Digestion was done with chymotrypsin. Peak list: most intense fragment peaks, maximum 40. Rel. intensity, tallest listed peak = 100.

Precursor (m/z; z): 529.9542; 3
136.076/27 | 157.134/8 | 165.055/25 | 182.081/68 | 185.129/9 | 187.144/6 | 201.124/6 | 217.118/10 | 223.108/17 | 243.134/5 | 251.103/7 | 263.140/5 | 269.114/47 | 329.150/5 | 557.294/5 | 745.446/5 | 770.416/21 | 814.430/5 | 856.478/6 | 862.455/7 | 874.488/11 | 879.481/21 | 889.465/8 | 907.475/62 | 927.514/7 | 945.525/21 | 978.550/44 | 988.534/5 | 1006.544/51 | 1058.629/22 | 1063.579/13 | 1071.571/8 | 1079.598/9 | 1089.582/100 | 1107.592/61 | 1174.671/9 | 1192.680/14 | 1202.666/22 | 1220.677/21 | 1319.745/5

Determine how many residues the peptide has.
14 residues.

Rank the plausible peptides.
{"KIERAGDHVTIVSY": "99%"}

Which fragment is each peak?
136.076 [Y immonium] | 182.081 [y_1] | 201.124 [int VT] | 243.134 [int IE] | 251.103 [y_2-H2O] | 269.114 [y_2] | 770.416 [b_7] | 879.481 [a_8] | 889.465 [b_8-H2O] | 907.475 [b_8] | 978.550 [a_9] | 988.534 [b_9-H2O] | 1006.544 [b_9] | 1079.598 [a_10] | 1089.582 [b_10-H2O] | 1107.592 [b_10] | 1192.680 [a_11] | 1202.666 [b_11-H2O] | 1220.677 [b_11] | 1319.745 [b_12]

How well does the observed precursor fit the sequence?
The m/z should be 529.9545 in theory, so the error is -0.6 ppm.